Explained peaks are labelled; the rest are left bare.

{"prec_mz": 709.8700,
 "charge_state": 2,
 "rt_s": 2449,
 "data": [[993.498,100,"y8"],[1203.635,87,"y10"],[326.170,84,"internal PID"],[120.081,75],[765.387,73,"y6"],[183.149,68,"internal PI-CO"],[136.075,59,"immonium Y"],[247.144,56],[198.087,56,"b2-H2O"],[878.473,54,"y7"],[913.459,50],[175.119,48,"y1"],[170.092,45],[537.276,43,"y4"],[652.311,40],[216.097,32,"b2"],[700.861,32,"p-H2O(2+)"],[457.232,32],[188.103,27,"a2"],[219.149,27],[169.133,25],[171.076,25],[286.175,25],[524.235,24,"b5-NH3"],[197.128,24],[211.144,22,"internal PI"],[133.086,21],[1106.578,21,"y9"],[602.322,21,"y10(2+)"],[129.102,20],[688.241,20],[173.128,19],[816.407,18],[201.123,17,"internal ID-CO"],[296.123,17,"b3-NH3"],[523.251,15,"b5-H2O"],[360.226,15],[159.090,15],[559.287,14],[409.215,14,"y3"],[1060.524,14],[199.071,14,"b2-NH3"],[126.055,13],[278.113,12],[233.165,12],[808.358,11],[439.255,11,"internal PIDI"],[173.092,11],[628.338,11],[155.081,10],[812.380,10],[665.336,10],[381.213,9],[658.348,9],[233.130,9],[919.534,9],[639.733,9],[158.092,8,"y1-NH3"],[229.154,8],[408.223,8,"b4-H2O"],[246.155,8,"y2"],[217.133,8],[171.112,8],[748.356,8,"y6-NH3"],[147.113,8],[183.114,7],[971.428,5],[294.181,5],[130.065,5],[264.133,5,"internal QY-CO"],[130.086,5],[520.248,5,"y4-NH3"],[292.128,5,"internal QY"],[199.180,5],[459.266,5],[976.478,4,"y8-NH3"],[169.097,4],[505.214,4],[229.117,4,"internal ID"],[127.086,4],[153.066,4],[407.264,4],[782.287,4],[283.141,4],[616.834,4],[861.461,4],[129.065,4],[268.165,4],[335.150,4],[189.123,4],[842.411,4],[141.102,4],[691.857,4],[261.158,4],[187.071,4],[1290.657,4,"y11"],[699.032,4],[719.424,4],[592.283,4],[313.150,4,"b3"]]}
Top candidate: QSPIDILDQYAR, probability 99%
Calculated monoisotopic mass: 1417.7201 Da
Intensity explained: 53%
Bond coverage: 10 of 11
Protein: Receptor-type tyrosine-protein phosphatase gamma (PTPRG, P23470)
Protein positions: 83-94

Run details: Sample source (organism): Homo sapiens. Recorded for this sample: material: urine; clinical group: healthy; extract: protein fraction (ultrafiltration retentate, digested); fraction: fraction 3-5; method: LC-MS/MS, Q Exactive. The fragmentation method was HCD.